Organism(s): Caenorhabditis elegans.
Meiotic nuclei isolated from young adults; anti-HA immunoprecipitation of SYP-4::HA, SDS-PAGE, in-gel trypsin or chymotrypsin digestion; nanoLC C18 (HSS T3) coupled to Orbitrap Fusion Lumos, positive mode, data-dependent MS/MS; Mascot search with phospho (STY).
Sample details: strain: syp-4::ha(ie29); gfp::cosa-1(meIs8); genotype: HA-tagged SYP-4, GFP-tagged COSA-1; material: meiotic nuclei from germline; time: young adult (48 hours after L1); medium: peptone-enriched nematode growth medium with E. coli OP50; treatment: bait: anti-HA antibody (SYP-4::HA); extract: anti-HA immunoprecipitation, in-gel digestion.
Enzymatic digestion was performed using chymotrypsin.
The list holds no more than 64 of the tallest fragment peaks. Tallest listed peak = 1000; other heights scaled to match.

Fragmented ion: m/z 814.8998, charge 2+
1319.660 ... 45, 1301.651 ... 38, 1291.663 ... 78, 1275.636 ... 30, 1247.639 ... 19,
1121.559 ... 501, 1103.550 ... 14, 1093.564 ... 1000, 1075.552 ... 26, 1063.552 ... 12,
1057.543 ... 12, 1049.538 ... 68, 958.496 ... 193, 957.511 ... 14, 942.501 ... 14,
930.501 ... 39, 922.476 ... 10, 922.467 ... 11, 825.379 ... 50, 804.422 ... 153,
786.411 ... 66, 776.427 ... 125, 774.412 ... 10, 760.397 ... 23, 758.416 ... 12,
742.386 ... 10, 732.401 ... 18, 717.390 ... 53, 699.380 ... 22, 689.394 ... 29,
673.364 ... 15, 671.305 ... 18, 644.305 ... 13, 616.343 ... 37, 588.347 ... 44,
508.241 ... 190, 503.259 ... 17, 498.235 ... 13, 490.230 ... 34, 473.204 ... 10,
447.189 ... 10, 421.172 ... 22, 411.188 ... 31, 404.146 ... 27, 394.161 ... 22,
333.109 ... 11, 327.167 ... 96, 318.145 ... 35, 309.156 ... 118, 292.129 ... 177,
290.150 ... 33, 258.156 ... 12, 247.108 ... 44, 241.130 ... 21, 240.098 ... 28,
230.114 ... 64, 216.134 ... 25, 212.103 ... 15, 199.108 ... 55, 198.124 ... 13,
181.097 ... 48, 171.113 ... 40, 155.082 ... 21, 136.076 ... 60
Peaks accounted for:
y3+	411.19
y4+	508.24
y5+	671.31
y7+	825.38
b2+	258.16
b5+	503.26
b6+	616.34
b7+	717.39
b8+	804.42
b10+	958.50
b11+	1121.56
b13+	1319.66
y2-H2O+	292.13
y3-NH3+	394.16
y4-H2O+	490.23
b2-NH3+	241.13
b7-H2O+	699.38
b8-H2O+	786.41
b11-H2O+	1103.55
b13-H2O+	1301.65
a6+	588.35
a7+	689.39
a8+	776.43
a10+	930.50
a11+	1093.56
a13+	1291.66
int PTQ-H2O	309.16
int PGY	318.15
int PTQ	327.17
int PGYPTQ	644.31
imm Y	136.08
First choice: TRSGTITSPGYPTQY (very strong)
PTMs: none; Elemental formula: C71H109N19O25; Precursor error: +0.5 ppm; Bond coverage: 9 of 14; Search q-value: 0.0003; Source protein: C-type LECtin (clec-56, Q19230); Location: 164-178; Order not shown by the fragments: T1-R2, S3-T5, P9-G10, Q14-Y15